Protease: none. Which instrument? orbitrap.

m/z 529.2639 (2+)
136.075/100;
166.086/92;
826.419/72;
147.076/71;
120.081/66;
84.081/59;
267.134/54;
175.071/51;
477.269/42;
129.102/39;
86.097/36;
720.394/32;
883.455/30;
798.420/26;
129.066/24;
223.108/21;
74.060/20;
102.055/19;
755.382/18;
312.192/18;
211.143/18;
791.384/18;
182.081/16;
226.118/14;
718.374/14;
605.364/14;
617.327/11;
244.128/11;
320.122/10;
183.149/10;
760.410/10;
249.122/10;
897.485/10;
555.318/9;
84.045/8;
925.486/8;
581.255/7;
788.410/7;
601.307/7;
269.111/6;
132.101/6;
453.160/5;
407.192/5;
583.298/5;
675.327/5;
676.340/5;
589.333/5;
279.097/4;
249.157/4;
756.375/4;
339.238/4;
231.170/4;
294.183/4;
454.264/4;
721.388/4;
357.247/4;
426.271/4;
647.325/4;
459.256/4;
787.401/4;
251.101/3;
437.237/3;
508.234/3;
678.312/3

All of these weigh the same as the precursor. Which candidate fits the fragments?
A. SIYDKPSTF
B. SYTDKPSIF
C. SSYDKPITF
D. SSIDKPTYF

The answer is C.

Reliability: 0.99
Annotation: 74.060 (immonium T), 84.081 (immonium K-NH3), 86.097 (immonium L/I), 120.081 (immonium F), 136.075 (immonium Y), 147.076 (a2), 166.086 (y1), 175.071 (b2), 183.149 (internal-PI-CO), 211.143 (internal-PI), 223.108 (internal-SY-CO), 244.128 (internal-DK), 249.122 (y2-H2O), 251.101 (internal-SY), 267.134 (y2), 279.097 (internal-YD), 294.183 (y5-H2O 2+), 312.192 (internal-PIT), 320.122 (b3-H2O), 339.238 (internal-KPI), 407.192 (internal-YDK), 453.160 (b4), 454.264 (internal-DKPI), 459.256 (y4-H2O), 477.269 (y4), 581.255 (b5), 605.364 (y5), 678.312 (b6), 720.394 (y6), 883.455 (y7)